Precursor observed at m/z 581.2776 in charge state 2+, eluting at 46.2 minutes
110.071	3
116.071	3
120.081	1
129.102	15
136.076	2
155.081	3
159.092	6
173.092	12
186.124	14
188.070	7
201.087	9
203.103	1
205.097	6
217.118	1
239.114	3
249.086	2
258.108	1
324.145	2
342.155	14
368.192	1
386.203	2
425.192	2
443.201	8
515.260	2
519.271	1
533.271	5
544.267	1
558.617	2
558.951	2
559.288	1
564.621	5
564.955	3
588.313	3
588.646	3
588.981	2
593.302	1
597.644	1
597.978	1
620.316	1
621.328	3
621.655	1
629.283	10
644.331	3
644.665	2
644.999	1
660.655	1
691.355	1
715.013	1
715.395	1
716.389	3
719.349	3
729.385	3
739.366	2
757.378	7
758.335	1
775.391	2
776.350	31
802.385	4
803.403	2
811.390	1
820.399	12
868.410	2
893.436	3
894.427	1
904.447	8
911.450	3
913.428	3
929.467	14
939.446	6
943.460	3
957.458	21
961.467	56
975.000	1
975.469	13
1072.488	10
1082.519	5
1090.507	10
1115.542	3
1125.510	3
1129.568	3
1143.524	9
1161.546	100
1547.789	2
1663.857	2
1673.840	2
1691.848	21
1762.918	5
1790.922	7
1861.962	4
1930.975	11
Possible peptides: {"AEGKFWTHW": "99%"}
PTMs: none | Elemental formula: C57H72N14O13 | Calculated monoisotopic mass: 1160.5403 Da | Precursor error: +0.3 ppm | Share of listed intensity explained: 65% | Cleavages seen: 8 of 8 | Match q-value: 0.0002 | Species: Homo sapiens | Precursor neutral mass: 1160.541 Da
Matched peaks:
1161.546  p
961.467  y7
776.350  y5
957.458  b8
929.467  a8
342.155  y2
186.124  int GK
820.399  b7
173.092  a2
1090.507  y8
629.283  y4
201.087  b2
904.447  y6
443.201  y3
159.092  immonium W
939.446  b8-H2O
205.097  y1
533.271  b5
802.385  b7-H2O
943.460  y7-H2O
110.071  immonium H
719.349  b6
239.114  int TH
386.203  b4
425.192  y3-H2O
515.260  b5-H2O
324.145  y2-H2O
120.081  immonium F
258.108  b3
758.335  y5-H2O
368.192  b4-H2O
691.355  a6
519.271  int GKFW

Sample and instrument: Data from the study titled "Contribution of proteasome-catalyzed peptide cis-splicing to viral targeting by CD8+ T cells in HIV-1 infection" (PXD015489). The sample was taken from Homo sapiens. Recorded for this sample: strain: C8166; material: T cell line cells; treatment: uninfected; extract: HLA class I-bound peptides (W6/32 immunoprecipitation). Sample preparation did not include digestion with a protease. Which instrument? Orbitrap Fusion Lumos.